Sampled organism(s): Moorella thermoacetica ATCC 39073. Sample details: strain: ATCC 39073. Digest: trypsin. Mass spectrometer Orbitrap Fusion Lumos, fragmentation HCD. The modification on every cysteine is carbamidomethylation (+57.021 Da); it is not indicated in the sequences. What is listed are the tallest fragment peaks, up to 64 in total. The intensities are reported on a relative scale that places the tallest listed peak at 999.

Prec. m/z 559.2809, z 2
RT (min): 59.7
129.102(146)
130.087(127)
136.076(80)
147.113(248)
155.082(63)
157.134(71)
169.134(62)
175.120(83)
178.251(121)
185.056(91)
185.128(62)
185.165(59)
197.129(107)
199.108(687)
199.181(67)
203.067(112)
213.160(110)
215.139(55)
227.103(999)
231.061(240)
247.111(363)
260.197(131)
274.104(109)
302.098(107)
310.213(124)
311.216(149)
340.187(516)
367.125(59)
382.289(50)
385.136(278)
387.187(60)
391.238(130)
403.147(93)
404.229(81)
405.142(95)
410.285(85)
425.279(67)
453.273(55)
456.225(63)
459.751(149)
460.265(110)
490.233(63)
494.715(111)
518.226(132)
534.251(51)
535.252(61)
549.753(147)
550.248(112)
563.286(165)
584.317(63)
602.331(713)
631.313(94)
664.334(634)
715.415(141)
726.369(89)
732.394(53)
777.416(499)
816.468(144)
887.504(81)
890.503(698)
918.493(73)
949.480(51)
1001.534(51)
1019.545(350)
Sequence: DDATIPTWAK
Confidence: very high, 99%
Mods: none
Elemental formula: C50H76N12O17
Theoretical neutral mass: 1116.5451 Da
Error: +1.9 ppm
Matched intensity: 25%
Bond coverage: 6 of 9
Source protein: SLH domain-containing protein (Moth_2145, Q2RGK4)
Species: Moorella thermoacetica
Interpreted peaks:
129.102(146) = y1-H2O
130.087(127) = y1-NH3
136.076(80) = ?
147.113(248) = y1
155.082(63) = ?
157.134(71) = ?
169.134(62) = ?
175.120(83) = ?
178.251(121) = ?
185.056(91) = ?
185.128(62) = ?
185.165(59) = ?
197.129(107) = ?
199.108(687) = ?
199.181(67) = ?
203.067(112) = a2
213.160(110) = ?
215.139(55) = ?
227.103(999) = ?
231.061(240) = b2
247.111(363) = ?
260.197(131) = ?
274.104(109) = a3
302.098(107) = b3
310.213(124) = ?
311.216(149) = ?
340.187(516) = ?
367.125(59) = ?
382.289(50) = ?
385.136(278) = b4-H2O
387.187(60) = ?
391.238(130) = ?
403.147(93) = b4
404.229(81) = y3
405.142(95) = ?
410.285(85) = ?
425.279(67) = ?
453.273(55) = ?
456.225(63) = int. PTWA
459.751(149) = ?
460.265(110) = ?
490.233(63) = ?
494.715(111) = ?
518.226(132) = ?
534.251(51) = ?
535.252(61) = ?
549.753(147) = ?
550.248(112) = ?
563.286(165) = ?
584.317(63) = y5-H2O
602.331(713) = y5
631.313(94) = ?
664.334(634) = ?
715.415(141) = y6
726.369(89) = ?
732.394(53) = ?
777.416(499) = ?
816.468(144) = y7
887.504(81) = y8
890.503(698) = ?
918.493(73) = ?
949.480(51) = ?
1001.534(51) = ?
1019.545(350) = ?